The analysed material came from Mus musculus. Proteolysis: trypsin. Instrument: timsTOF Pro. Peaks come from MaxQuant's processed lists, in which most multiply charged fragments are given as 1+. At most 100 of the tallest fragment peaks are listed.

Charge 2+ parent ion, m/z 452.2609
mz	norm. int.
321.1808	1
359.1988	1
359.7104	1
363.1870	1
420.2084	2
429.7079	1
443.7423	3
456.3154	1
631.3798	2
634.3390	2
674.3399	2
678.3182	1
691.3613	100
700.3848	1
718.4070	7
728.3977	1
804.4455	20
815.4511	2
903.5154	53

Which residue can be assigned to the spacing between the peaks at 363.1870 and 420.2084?
A residue mass of 57.0215, that of glycine (G), matches the observed gap of 57.0214.

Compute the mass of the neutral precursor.
Multiplying (m/z − 1.00728) by 2 gives a neutral mass of 902.507 Da.

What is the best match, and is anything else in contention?
VIGK[hydroxyisobutyryl]GSEK
Confidence in the match: strong, 90%

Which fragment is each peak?
363.19 = y3, 420.21 = y4, 634.34 = y5, 691.36 = y6, 804.45 = y7, 674.34 = y6-NH3, 443.74 = precursor-NH3++, 903.52 = precursor

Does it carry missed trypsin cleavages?
Zero.

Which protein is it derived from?
Serine--tRNA ligase, cytoplasmic (Sars1, P26638), residues 250 to 257.